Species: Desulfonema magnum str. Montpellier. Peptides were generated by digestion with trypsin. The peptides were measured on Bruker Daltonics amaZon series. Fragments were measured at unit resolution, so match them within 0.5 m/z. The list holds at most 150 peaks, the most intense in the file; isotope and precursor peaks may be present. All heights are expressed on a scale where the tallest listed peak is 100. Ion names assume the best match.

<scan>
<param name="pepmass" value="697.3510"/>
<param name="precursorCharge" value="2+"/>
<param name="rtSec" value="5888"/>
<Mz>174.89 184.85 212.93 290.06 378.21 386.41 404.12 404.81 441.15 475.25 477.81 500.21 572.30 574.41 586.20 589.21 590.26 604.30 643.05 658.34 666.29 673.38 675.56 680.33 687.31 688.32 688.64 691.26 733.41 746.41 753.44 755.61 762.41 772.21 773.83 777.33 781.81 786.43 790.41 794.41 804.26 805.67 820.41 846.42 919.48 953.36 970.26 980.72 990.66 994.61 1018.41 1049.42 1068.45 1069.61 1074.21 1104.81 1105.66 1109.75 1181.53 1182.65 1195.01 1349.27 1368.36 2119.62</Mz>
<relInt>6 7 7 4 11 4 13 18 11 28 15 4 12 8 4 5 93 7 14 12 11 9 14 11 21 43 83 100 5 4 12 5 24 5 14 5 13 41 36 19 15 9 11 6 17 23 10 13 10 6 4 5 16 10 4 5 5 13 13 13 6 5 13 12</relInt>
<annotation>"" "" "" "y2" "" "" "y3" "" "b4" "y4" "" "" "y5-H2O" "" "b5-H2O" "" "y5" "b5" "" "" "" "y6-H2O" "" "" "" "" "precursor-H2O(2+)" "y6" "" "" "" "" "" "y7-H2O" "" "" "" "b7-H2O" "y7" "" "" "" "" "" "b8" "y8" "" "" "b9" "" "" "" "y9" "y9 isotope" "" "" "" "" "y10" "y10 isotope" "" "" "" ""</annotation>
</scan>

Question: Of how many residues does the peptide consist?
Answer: Its length is 12 residues.

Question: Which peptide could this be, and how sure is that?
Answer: VILDYVTDANDR, probability 0.99

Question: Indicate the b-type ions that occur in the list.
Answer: b4, b5, b8 and b9.

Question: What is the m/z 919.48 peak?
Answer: mz=919.48; ion=b8; description=the first 8 residues (VILDYVTD), charge 1+